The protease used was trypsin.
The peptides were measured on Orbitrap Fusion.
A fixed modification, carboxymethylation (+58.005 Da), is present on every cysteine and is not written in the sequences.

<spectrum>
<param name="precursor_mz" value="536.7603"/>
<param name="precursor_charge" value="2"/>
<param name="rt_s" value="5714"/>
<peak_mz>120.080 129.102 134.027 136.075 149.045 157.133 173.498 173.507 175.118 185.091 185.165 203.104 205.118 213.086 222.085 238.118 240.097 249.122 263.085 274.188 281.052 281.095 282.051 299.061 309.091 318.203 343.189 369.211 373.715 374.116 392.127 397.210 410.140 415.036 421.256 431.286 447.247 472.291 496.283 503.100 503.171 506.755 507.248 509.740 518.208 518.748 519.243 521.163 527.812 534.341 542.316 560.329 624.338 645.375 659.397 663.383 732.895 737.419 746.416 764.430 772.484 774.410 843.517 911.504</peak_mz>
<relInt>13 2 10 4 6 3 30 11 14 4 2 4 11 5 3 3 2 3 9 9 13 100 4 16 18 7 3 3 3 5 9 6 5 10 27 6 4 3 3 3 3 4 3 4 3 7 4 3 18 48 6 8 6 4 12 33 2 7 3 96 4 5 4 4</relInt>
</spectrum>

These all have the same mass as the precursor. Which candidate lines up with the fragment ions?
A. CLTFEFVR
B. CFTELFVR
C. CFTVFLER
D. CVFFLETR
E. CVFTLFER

B

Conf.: 0.99
Identified fragments: {"175.118": "y1", "274.188": "y2", "421.256": "y3", "534.341": "y4", "663.383": "y5", "764.430": "y6", "911.504": "y7", "309.091": "b2", "410.140": "b3", "645.375": "y5-H2O", "746.416": "y6-H2O", "373.715": "y6-H2O 2+", "447.247": "y7-H2O 2+", "392.127": "b3-H2O", "134.027": "a1", "281.095": "a2", "249.122": "int FT", "120.080": "F immonium"}